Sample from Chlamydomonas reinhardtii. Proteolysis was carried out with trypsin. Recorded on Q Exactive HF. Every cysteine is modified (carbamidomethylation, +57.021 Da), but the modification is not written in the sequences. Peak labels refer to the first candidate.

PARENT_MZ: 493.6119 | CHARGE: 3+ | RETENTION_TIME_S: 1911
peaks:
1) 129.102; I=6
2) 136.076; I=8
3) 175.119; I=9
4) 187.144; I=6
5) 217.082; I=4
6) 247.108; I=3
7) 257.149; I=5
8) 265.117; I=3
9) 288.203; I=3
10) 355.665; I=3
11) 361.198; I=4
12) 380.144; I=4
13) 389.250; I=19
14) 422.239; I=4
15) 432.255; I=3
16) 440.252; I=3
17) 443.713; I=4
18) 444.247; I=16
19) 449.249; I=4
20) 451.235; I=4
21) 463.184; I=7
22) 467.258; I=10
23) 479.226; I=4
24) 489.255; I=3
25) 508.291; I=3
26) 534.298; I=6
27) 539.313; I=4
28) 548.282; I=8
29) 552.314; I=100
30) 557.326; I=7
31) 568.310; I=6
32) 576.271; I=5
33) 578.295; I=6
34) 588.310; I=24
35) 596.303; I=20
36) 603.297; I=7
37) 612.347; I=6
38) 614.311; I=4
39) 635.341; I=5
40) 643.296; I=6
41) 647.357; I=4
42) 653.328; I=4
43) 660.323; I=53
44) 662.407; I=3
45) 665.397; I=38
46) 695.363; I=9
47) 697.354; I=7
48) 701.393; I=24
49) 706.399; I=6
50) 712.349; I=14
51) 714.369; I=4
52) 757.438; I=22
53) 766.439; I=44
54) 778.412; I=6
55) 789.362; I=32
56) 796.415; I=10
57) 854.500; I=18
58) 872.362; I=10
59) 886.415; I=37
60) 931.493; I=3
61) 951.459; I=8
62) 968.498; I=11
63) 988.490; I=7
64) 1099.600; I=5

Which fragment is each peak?
mz,ion
136.076,Y immonium
175.119,y1
288.203,y2
389.250,y3
467.258,b4-H2O
534.298,y4-H2O
552.314,y4
596.303,b5-H2O
614.311,b5
665.397,y5
766.439,y6
796.415,b7-H2O

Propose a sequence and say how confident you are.
EQKVEVTIYTLR
Certainty: 0.99
Could also be: none close